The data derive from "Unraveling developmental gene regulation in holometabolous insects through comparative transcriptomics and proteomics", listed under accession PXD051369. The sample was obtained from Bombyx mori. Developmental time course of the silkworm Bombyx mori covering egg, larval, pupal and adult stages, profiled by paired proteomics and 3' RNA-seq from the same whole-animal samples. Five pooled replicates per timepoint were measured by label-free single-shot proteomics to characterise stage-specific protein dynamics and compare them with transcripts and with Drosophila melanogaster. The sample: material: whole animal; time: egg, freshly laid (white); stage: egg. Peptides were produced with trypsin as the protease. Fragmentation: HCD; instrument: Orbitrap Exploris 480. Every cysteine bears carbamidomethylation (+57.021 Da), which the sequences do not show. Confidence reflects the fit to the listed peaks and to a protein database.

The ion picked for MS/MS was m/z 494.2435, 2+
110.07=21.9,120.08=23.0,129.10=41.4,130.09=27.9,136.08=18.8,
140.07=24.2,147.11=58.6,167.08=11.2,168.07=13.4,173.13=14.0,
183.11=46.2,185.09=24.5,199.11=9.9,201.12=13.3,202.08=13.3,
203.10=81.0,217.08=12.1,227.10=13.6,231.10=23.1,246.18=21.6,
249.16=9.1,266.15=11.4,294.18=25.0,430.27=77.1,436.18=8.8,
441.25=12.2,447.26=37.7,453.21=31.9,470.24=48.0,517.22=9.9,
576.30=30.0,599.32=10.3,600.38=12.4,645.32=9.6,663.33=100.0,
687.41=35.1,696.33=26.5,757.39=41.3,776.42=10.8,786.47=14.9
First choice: TEGTSAFFK (0.99)
PTMs: none; Chemical formula: C45H66N10O15; Theoretical neutral mass: 986.4709 Da; Share of listed intensity explained: 32%; Backbone bonds with an ion: 5 of 8; Protein match: ADP/ATP translocase (ANT, Q86PG2); Residues: 266-274; Taxon: Bombyx mori
Fragment ions: {"y1 +K": 147.11, "y2 +F": 294.18, "y3 +F": 441.25, "y5 +SA": 599.32, "y7 +GT": 757.39, "b2 +TE": 231.10, "y1-H2O": 129.10, "y1-NH3": 130.09, "a2": 203.10, "imm(F)": 120.08}